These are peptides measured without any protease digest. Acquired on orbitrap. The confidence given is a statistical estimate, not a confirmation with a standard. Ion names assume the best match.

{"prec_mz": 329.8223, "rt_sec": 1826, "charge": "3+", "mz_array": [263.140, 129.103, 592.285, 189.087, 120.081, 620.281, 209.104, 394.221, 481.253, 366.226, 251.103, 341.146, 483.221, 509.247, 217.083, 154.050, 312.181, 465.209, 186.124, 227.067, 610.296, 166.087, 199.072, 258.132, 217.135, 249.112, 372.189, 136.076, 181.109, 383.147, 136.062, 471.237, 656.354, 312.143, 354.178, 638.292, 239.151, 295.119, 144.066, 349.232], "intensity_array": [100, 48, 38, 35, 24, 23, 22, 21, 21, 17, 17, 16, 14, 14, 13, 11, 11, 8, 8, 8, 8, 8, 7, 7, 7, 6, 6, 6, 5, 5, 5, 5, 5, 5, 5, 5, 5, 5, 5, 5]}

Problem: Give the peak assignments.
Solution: 120.081 F immonium | 166.087 y1 | 189.087 a2 | 199.072 b2-18 | 217.083 b2 | 263.140 y2 | 372.189 internal DGKA | 394.221 internal GKAH | 471.237 y4 | 656.354 y6

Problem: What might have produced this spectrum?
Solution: {"SEDGKAHPF": "99%"}